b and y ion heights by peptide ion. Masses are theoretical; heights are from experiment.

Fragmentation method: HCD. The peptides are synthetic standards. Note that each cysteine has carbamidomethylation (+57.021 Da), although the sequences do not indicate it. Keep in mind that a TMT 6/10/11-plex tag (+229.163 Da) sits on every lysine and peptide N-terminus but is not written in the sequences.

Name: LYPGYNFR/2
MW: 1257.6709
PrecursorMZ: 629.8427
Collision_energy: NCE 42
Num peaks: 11
175.1190 11 y1+
322.1874 5 y2+
343.2543 89 b1+
377.1876 3 y6++
436.2303 3 y3+
599.2936 10 y4+
656.3151 10 y5+
660.3918 31 b4+
753.3679 100 y6+
916.4312 100 y7+
937.4981 12 b6+

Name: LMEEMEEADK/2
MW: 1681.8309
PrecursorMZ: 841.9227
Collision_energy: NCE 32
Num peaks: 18
343.2543 48 b1+
376.2757 100 y1+
474.2948 27 b2+
491.3027 17 y2+
562.3398 27 y3+
603.3373 29 b3+
691.3824 22 y4+
732.3799 35 b4+
820.4250 17 y5+
863.4204 20 b5+
951.4655 22 y6+
992.4630 26 b6+
1080.5081 19 y7+
1121.5056 27 b7+
1192.5427 15 b8+
1209.5507 20 y8+
1307.5697 52 b9+
1340.5912 33 y9+

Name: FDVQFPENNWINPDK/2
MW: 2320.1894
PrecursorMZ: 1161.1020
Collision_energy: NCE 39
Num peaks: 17
376.2757 88 y1+
377.2386 12 b1+
491.3027 6 y2+
492.2656 100 b2+
588.3555 69 y3+
591.3340 34 b3+
702.3984 34 y4+
719.3926 68 b4+
815.4824 8 y5+
866.4610 30 b5+
963.5137 1 b6+
1001.5618 3 y6+
1092.5563 2 b7+
1115.6046 2 y7+
1206.5992 3 b8+
1320.6422 4 b9+
1455.7429 3 y10+

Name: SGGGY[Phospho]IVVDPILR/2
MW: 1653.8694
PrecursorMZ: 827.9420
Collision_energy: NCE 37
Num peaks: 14
175.1190 13 y1+
288.2030 3 y2+
317.2022 5 b1+
374.2237 3 b2+
431.2452 2 b3+
488.2666 3 b4+
498.3398 100 y4+
613.3668 2 y5+
731.2963 6 b5+
844.3804 7 b6+
943.4488 7 b7+
1042.5172 4 b8+
1157.5441 21 b9+
1338.6818 1 y12+

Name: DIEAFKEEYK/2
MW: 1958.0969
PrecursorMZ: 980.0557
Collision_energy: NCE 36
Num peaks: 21
345.1971 41 b1+
376.2757 22 y1+
458.2812 19 b2+
539.3391 28 y2+
581.8472 6 b6++
587.3238 38 b3+
651.3789 10 y6++
658.3609 19 b4+
668.3817 21 y3+
686.8975 24 y7++
710.8898 11 b8++
797.4243 25 y4+
805.4293 10 b5+
807.9608 100 y9++
1154.6821 25 y5+
1162.6873 18 b6+
1291.7299 9 b7+
1301.7506 9 y6+
1372.7877 8 y7+
1420.7725 8 b8+
1501.8303 11 y8+

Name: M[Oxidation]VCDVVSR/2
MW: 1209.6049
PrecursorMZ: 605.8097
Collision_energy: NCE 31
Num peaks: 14
175.1190 30 y1+
262.1510 4 y2+
361.2194 3 y3+
377.2056 9 b1+
460.2878 100 y4+
476.2740 3 b2+
575.3148 3 y5+
636.3047 1 b3+
735.3454 10 y6+
751.3316 40 b4+
834.4138 15 y7+
850.4000 13 b5+
949.4684 13 b6+
1036.5005 7 b7+

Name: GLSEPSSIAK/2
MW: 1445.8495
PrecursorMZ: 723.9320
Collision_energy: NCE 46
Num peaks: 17
287.1917 100 b1+
376.2757 46 y1+
400.2757 62 b2+
447.3128 45 y2+
487.3078 64 b3+
560.3969 13 y3+
616.3503 59 b4+
647.4290 11 y4+
713.4031 9 b5+
734.4610 7 y5+
800.4351 16 b6+
831.5137 22 y6+
887.4672 16 b7+
960.5563 2 y7+
1000.5513 3 b8+
1047.5884 2 y8+
1071.5884 2 b9+

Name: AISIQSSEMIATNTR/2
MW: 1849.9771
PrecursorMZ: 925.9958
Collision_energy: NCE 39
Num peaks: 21
175.1190 44 y1+
276.1666 6 y2+
301.2073 100 b1+
390.2096 7 y3+
414.2914 44 b2+
491.2572 6 y4+
501.3234 65 b3+
562.2944 10 y5+
614.4075 19 b4+
675.3784 9 y6+
742.4661 18 b5+
806.4189 23 y7+
829.4981 11 b6+
935.4615 5 y8+
1022.4935 8 y9+
1045.5728 17 b8+
1109.5255 12 y10+
1176.6132 14 b9+
1237.5841 11 y11+
1350.6682 7 y12+
1437.7002 14 y13+